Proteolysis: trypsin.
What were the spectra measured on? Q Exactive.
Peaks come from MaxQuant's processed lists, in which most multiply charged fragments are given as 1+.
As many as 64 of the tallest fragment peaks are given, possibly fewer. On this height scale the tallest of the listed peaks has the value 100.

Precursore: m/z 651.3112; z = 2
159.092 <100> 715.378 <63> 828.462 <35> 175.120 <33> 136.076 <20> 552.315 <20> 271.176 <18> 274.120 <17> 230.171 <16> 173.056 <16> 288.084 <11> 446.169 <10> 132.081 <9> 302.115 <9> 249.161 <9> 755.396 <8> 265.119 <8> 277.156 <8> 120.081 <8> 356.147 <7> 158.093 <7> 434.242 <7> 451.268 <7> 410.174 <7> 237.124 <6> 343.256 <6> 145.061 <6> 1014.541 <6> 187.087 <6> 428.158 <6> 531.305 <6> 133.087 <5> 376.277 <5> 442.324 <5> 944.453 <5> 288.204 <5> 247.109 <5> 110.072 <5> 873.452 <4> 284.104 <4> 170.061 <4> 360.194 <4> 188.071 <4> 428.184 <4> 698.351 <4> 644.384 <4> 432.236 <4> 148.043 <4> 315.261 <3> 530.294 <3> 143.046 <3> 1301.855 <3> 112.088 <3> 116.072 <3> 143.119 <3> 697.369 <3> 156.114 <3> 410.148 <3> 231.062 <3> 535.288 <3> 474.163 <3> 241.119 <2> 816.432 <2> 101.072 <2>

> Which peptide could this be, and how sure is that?
GDDWLYTYLR
Assignment confidence: 99%
Not ruled out: none in contention

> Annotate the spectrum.
112.088 (R-NH3 immonium); 136.076 (Y immonium); 145.061 (a2); 158.093 (y1-NH3); 159.092 (W immonium); 173.056 (b2); 175.120 (y1); 231.062 (int. DD); 237.124 (int. YT-CO); 247.109 (int. YT-H2O); 249.161 (int. LY-CO); 265.119 (int. YT); 271.176 (y2-NH3); 274.120 (int. DW-CO); 277.156 (int. LY); 288.084 (b3); 288.204 (y2); 302.115 (int. DW); 410.174 (int. YTY-H2O); 428.184 (int. YTY); 434.242 (y3-NH3); 446.169 (a4); 451.268 (y3); 474.163 (b4); 535.288 (y4-NH3); 552.315 (y4); 697.369 (y5-H2O); 698.351 (y5-NH3); 715.378 (y5); 828.462 (y6); 1014.541 (y7)

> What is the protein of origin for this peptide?
Cytochrome c1 (qcrC, Q0K6A7), residues 120 to 129.

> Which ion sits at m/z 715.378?
The peak at m/z 715.378 belongs to y5, i.e. the last 5 residues (YTYLR), charge 1+.